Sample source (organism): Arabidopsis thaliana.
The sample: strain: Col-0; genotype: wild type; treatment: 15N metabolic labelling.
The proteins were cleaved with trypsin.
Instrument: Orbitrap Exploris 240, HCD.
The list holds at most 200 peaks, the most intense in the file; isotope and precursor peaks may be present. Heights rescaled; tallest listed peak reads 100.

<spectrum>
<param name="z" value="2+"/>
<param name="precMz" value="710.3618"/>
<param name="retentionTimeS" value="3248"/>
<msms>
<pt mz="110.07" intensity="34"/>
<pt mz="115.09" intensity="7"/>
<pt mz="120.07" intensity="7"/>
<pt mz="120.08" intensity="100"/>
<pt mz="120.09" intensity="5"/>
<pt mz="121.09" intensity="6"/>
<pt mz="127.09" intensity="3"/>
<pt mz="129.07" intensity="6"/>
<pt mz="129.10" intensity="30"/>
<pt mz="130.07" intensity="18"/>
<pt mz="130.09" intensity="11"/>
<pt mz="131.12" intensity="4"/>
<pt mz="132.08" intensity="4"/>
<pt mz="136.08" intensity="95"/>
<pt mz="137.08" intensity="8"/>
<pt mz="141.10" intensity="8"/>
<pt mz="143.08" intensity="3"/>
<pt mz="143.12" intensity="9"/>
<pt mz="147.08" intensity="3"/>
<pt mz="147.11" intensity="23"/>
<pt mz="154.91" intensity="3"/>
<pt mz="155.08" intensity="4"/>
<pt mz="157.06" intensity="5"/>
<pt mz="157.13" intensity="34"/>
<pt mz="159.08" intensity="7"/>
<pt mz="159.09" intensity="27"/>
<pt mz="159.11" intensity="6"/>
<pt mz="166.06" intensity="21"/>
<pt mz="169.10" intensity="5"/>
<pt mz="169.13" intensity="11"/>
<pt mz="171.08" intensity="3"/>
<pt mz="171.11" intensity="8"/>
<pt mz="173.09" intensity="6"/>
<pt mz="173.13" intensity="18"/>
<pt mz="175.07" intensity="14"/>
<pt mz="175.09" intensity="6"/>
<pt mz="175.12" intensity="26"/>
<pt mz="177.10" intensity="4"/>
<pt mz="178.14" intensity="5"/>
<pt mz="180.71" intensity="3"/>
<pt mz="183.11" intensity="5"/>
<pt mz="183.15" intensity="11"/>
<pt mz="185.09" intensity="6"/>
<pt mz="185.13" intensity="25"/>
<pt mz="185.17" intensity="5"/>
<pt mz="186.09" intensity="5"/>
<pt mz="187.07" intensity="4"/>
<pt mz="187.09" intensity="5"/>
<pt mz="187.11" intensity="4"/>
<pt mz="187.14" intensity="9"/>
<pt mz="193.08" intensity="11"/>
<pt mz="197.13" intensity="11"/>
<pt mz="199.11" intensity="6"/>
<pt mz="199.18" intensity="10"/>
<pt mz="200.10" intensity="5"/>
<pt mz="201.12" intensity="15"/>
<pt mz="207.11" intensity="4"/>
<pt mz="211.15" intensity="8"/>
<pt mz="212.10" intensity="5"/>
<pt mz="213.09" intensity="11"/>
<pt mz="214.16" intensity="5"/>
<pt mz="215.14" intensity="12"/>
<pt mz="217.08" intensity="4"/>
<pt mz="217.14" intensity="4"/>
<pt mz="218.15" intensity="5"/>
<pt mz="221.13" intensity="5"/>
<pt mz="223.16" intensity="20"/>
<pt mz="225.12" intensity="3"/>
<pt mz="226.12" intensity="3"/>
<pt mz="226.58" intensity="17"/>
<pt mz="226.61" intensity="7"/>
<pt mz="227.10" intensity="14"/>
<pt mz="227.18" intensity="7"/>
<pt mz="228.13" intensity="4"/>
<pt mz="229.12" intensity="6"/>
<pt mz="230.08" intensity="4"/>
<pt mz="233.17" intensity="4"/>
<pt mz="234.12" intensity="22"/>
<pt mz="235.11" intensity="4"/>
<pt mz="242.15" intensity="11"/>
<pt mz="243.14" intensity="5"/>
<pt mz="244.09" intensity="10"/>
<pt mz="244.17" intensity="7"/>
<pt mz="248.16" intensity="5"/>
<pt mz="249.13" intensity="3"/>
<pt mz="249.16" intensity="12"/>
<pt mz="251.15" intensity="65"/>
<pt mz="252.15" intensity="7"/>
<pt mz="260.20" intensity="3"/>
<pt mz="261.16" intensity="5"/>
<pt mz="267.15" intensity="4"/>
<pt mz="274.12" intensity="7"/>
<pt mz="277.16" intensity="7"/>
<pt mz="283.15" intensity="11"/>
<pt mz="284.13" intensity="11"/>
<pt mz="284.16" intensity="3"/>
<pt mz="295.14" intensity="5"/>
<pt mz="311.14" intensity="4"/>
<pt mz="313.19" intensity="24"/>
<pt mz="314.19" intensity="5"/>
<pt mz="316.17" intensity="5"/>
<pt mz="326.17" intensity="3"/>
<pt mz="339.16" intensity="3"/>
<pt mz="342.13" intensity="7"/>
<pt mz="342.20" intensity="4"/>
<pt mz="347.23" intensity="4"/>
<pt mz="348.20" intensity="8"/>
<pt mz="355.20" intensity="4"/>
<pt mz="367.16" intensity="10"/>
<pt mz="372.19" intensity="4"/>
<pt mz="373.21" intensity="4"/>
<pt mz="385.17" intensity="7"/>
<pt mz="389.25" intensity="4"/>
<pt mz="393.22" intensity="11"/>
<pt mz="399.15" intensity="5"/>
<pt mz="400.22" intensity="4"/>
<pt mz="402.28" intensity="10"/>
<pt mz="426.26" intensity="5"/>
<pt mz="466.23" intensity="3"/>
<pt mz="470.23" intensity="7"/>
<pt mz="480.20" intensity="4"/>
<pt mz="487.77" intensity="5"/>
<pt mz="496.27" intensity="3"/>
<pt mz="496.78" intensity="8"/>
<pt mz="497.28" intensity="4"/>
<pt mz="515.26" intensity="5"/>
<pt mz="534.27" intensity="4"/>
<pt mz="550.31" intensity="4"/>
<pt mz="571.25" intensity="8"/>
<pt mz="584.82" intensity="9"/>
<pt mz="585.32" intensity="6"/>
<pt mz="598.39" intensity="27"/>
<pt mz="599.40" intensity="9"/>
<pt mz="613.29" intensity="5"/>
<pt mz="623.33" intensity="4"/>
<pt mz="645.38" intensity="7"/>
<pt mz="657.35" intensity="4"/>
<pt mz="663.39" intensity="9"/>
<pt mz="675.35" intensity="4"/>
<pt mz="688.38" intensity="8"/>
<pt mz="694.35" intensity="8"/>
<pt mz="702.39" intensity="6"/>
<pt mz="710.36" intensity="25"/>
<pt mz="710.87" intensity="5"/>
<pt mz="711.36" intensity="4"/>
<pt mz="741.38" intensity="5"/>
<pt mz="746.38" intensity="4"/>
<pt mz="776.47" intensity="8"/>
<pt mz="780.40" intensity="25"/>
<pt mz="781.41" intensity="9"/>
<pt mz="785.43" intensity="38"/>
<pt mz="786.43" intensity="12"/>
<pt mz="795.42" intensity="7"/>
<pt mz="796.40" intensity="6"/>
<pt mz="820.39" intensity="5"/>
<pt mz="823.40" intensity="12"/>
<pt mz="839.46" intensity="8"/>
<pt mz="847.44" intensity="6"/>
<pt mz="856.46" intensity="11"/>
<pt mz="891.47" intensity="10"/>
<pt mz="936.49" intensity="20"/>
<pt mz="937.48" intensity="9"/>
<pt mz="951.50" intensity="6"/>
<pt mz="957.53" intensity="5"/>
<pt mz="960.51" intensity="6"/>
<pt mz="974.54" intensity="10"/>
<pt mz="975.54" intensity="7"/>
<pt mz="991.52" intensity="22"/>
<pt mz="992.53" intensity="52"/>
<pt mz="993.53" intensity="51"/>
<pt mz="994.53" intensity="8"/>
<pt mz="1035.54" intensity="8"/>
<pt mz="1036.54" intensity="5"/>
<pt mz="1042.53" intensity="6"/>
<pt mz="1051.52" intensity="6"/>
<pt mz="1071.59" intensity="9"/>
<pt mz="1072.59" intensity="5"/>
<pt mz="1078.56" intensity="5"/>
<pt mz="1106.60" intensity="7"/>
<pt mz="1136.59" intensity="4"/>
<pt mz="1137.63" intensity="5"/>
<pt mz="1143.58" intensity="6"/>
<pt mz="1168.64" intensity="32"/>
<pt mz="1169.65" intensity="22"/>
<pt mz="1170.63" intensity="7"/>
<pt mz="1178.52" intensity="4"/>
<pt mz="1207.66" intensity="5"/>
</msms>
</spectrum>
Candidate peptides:
- PDATVLEVTFGDR - strong
Modified residues: none; Theoretical neutral mass: 1418.7042 Da; Mass error: +3.4 ppm; Cleavages seen: 7 of 12; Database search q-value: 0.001; Protein's organism: Arabidopsis thaliana; Precursor neutral mass: 1418.709 Da; Order not shown by the fragments: P1-D2, V8-D12
Fragment assignments:
120.08 → imm. F
121.09 → imm. F M+1
175.12 → y1
185.09 → a2
213.09 → b2
284.13 → b3
339.16 → y6-17^2
367.16 → b4-18
385.17 → b4
466.23 → b5-18
694.35 → y6
710.36 → precursor^2
823.40 → y7
936.49 → y8
1035.54 → y9
1036.54 → y9 M+1
1136.59 → y10